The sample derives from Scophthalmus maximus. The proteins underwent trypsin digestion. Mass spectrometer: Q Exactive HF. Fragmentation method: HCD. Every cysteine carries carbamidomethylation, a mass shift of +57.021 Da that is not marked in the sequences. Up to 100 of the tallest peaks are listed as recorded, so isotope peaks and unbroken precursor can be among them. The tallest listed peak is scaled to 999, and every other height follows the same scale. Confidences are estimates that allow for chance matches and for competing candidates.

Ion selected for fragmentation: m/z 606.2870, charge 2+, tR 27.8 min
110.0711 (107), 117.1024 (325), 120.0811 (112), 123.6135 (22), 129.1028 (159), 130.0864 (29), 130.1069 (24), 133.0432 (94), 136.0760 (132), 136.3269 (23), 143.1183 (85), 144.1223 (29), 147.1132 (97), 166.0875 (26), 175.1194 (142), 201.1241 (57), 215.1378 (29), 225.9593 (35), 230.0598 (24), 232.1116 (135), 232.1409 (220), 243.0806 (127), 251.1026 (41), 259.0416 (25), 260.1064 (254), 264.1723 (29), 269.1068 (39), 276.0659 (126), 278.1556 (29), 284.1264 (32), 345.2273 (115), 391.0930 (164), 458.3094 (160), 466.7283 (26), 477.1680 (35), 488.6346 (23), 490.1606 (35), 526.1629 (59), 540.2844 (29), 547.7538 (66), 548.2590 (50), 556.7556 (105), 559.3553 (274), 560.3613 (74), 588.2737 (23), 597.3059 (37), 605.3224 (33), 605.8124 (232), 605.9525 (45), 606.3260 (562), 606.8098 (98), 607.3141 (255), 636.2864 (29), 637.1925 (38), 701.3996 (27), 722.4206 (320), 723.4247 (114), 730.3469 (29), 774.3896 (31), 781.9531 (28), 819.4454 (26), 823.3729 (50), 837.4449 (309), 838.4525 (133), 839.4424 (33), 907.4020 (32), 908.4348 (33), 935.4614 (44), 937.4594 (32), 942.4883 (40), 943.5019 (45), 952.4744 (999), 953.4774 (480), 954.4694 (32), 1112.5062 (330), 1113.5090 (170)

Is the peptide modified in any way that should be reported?
Nope.

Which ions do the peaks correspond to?
imm(C(cam)) at 133.0432, imm(Y) at 136.0760, y1 at 175.1194, int. TL at 215.1378, a2 at 232.1116, y2 at 232.1409, b2 at 260.1064, int. CD at 276.0659, y3 at 345.2273, int. CDD at 391.0930, y4 at 458.3094, b4 at 490.1606, y9-H2O++ at 547.7538, y9-H2O++ M+1 at 548.2590, y9++ at 556.7556, y5 at 559.3553, y5 M+1 at 560.3613, y6 at 722.4206, y6 M+1 at 723.4247, y7 at 837.4449, y7 M+1 at 838.4525, y8 at 952.4744, y8 M+1 at 953.4774, y9 at 1112.5062, y9 M+1 at 1113.5090

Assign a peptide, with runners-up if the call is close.
#1 VCDDYTLIGR - 90%

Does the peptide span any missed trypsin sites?
The peptide contains none.

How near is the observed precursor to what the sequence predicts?
m/z (calc) = 606.2899; error = -4.8 ppm.

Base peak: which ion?
The peak at m/z 952.4744 is y8: the last 8 residues (DDYTLIGR), charge 1+.